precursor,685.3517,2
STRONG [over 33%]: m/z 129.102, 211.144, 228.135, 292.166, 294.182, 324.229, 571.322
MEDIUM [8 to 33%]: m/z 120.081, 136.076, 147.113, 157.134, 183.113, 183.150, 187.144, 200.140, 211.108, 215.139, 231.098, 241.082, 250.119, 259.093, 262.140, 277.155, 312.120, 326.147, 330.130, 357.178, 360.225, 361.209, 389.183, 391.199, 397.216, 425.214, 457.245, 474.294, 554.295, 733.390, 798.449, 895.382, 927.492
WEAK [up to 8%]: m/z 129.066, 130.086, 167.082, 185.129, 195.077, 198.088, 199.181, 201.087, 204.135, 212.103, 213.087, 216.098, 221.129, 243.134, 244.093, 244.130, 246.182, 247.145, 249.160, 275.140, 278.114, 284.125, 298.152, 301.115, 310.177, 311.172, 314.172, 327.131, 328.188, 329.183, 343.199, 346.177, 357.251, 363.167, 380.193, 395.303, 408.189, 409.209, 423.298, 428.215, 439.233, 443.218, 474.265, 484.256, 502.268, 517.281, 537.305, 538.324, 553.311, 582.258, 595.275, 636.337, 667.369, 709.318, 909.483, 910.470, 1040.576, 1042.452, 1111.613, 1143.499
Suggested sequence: EEAIENIPNNVK
Chance of being right: 0.50
Other contenders: EEALENIPNNVK 0.50
I/L variants: identical fragment masses.
Precursor neutral mass: 1368.689 Da
Annotated peaks (first sequence): 147.113 [y1], 246.182 [y2], 360.225 [y3], 474.265 [y4], 571.322 [y5], 798.449 [y7], 927.492 [y8], 1040.576 [y9], 1111.613 [y10], 259.093 [b2], 330.130 [b3], 443.218 [b4], 129.102 [y1-H2O], 130.086 [y1-NH3], 343.199 [y3-NH3], 457.245 [y4-NH3], 554.295 [y5-NH3], 909.483 [y8-H2O], 910.470 [y8-NH3], 241.082 [b2-H2O], 312.120 [b3-H2O], 231.098 [a2], 314.172 [int. EAI], 326.147 [int. PNN], 357.178 [int. IEN], 425.214 [int. PNNV], 428.215 [int. AIEN], 439.233 [int. NIPN]
Probably mixed in: INTFGENGEFDK [z=2] - 228.135 [b2], 262.140 [y2], 329.183 [b3], 409.209 [y3], 595.275 [y5], 709.318 [y6], 895.382 [y8], 1042.452 [y9], 1143.499 [y10]

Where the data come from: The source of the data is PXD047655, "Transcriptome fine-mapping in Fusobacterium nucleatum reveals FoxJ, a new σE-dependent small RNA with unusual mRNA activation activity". The sample material stems from Fusobacterium nucleatum subsp. nucleatum ATCC 23726. Experimental condition: strain: ATCC 23726; material: cells; genome: NZ_CP028109.1. Digestion enzyme: trypsin. MS instrument: Orbitrap Fusion | fragmentation: HCD.